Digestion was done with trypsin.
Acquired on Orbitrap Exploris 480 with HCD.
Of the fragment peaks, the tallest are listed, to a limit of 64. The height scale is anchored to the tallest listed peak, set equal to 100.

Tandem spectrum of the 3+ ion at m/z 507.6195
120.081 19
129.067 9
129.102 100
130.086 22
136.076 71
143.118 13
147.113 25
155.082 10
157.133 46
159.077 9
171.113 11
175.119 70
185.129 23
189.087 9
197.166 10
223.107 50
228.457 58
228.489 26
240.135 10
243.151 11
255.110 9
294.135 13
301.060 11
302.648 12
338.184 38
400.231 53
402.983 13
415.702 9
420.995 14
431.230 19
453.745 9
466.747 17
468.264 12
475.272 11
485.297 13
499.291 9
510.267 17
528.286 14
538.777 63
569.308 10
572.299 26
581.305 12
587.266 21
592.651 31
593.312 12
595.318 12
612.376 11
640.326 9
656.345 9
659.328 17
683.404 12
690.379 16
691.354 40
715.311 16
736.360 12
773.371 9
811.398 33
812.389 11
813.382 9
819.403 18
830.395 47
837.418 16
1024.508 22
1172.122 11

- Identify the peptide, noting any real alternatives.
  KLAALNVTEKDYR
Conf.: 99%

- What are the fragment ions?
  136.076 = Y immonium, 175.119 = y1, 338.184 = y2, 581.305 = y4, 811.398 = y6, 1024.508 = y8
Likely interfering peptide: DRPAM(+15.99)QLYQPGAR (3+, m/z 506.92): 400.231 = y4, 528.286 = y5, 587.266 = b5, 691.354 = y6